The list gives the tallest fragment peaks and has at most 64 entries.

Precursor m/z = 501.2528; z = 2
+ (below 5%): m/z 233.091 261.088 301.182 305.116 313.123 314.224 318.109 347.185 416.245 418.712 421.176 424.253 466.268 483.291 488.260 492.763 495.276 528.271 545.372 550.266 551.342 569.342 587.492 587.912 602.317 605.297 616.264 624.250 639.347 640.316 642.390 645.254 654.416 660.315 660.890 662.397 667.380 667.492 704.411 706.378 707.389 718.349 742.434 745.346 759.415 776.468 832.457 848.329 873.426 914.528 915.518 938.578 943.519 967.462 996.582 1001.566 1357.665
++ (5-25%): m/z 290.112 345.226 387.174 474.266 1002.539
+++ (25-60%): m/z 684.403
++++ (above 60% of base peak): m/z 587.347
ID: DNGQLLGER
How sure: 0.80
Neutral mass: 1000.491 Da
Marked peaks: 474.266 [y4+]; 587.347 [y5+]; 569.342 [y5-H2O+]

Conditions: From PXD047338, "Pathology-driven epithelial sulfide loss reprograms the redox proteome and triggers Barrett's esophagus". Organism(s): Homo sapiens. The proteins had been digested by trypsin. The data come from timsTOF Pro 2.